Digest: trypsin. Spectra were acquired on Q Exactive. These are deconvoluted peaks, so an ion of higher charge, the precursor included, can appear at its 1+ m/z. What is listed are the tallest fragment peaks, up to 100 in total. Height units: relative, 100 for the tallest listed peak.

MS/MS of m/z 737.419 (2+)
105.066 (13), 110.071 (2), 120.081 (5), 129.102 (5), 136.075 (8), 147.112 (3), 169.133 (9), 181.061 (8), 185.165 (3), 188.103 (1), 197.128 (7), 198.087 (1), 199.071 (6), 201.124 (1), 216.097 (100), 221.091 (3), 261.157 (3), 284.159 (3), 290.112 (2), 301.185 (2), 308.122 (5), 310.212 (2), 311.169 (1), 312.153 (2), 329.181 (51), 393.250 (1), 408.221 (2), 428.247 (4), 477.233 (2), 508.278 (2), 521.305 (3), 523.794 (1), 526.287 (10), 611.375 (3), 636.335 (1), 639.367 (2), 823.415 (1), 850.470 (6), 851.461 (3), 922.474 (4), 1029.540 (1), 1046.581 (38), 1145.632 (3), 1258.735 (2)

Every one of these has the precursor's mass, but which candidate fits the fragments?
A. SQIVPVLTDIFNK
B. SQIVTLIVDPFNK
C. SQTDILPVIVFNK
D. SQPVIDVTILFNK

Option: A; peptide: SQIVPVLTDIFNK. Number of matched b and y ions: 12 for A, 9 for B, 5 for C and 6 for D.

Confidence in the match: firm
Matched peaks:
120.08  imm. F
129.10  y1-H2O
147.11  y1
169.13  int(VP-CO)
188.10  a2
197.13  int(VP)
198.09  b2-H2O
199.07  b2-NH3
216.10  b2
261.16  y2
301.19  a3
310.21  int(IVP)
311.17  b3-H2O
312.15  b3-NH3
329.18  b3
408.22  y3
428.25  b4
477.23  int(TDIF)
508.28  b5-NH3
521.31  y4
523.79  y9++
526.29  int(PVLTD)
636.34  y5
639.37  int(PVLTDI)
850.47  y7
1046.58  y9
1258.74  y11